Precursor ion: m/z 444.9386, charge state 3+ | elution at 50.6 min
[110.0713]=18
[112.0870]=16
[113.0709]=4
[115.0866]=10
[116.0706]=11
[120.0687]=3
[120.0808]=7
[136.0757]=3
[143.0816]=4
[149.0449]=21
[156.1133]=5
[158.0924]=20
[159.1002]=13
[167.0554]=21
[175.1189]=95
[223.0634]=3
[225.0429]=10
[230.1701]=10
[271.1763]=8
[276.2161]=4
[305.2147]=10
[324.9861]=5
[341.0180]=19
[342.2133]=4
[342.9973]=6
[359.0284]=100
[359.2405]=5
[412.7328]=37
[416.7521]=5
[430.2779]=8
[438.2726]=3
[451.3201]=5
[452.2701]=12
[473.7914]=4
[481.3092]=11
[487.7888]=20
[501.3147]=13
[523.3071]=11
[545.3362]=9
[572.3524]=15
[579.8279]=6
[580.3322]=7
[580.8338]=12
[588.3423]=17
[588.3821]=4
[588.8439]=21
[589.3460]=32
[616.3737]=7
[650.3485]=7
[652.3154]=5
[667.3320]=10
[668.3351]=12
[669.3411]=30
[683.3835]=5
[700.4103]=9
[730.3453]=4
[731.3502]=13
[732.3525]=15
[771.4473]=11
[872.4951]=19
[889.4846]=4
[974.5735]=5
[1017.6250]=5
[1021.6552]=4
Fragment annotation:
* 175.1189 = y1
* 359.2405 = y3
* 430.2779 = y4
* 501.3147 = y5
* 572.3524 = y6
* 700.4103 = y7
* 771.4473 = y8
* 872.4951 = y9
* 416.7521 = b5++
* 452.2701 = b6++
* 974.5735 = b7
* 487.7888 = b7++
* 523.3071 = b8++
* 158.0924 = y1-NH3
* 271.1763 = y2-NH3
* 342.2133 = y3-NH3
* 683.3835 = y7-NH3
* 545.3362 = b2-NH3
* 616.3737 = b3-NH3
* 112.0870 = imm(R-NH3)
* 305.2147 = whole tag
Candidate sequences:
  [TMTpro]-RTAQAAAALR: secure
Chemical formula: C50[13C]7H102N18[15N]2O16
Theoretical neutral mass: 1331.7958 Da
Error: -1.4 ppm
Matched intensity: 36%
Backbone bonds with an ion: 9 of 9
Organism: Homo sapiens
Stretches of unproven order: none

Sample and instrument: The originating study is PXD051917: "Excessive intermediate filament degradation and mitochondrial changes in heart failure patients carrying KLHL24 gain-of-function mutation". Sample organism: Homo sapiens. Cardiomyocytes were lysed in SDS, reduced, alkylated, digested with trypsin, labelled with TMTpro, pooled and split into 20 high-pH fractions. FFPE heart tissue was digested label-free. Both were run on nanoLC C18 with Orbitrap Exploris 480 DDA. The protein sample was treated with trypsin for digestion. Fragment spectra were generated by HCD and measured on Orbitrap Exploris 480.